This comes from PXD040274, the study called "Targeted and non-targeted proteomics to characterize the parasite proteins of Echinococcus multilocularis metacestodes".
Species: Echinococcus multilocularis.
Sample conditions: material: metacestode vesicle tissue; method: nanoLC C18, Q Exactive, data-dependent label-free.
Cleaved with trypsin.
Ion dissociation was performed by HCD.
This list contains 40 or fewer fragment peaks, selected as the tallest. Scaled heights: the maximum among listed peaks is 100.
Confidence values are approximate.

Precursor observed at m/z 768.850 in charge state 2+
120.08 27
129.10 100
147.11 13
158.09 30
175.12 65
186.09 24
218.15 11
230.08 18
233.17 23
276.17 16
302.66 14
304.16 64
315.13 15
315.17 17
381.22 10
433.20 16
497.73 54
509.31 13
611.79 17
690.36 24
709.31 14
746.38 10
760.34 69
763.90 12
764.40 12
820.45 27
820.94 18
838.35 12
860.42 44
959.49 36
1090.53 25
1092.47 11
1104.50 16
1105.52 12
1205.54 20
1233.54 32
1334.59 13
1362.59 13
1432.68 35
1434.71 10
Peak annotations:
175.12  y1+
304.16  y2+
433.20  y3+
709.31  y5+
838.35  y6+
497.73  y7++
611.79  y9++
186.09  b2+
315.13  b3+
1104.50  b9+
1233.54  b10+
1362.59  b11+
1092.47  y8-NH3+
1205.54  y9-NH3+
1334.59  y10-NH3+
158.09  a2+
760.34  precursor-NH3++
120.08  imm(F)
Possible sequences:
1. NAELDREFEEER (prob. 99%)
Modifications: none; Calculated monoisotopic mass: 1535.6852 Da; Intensity explained: 51%; Backbone bonds with an ion: 8 of 11; From protein: NAD-dependent protein deacetylase (EmuJ_001065100, A0A068YEF4); Species: Echinococcus multilocularis; Measured neutral mass: 1535.685 Da